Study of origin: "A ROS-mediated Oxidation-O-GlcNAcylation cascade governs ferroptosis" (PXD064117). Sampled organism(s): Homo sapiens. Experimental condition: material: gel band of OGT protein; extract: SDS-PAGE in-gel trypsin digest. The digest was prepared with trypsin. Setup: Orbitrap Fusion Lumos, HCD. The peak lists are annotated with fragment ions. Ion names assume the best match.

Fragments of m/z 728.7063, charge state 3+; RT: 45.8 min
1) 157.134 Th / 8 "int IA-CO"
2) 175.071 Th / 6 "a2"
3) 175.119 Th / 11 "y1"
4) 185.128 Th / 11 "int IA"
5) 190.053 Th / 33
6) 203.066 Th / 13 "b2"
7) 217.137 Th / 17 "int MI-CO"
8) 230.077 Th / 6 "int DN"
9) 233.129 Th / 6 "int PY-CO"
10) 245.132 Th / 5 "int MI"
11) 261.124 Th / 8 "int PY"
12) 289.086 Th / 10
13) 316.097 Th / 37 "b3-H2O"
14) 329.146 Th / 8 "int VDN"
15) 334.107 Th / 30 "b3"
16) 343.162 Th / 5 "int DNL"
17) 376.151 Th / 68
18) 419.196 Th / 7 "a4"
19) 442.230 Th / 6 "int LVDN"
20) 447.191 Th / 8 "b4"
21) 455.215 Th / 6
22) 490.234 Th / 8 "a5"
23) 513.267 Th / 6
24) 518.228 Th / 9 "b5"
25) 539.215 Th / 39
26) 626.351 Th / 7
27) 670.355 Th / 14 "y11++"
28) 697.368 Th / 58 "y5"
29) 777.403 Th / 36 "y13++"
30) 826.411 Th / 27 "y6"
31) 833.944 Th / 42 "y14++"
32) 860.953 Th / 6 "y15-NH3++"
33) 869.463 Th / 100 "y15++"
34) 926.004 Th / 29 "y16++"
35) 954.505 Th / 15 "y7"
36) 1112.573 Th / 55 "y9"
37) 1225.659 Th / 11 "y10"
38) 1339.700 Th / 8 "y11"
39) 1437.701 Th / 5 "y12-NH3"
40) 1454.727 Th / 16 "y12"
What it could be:
#1 N[Deamidated]SMIALVDNLASKEPYYVR - fairly confident
Mods: deamidation on N1
Monoisotopic mass: 2183.0933 Da
Error: +1.7 ppm
Explained intensity: 79%
Bonds covered: 13 of 18
Protein: Unconventional myosin-Id (MYO1D, O94832)
Order taken from the database: N1-S2, A11-S12, P15-V18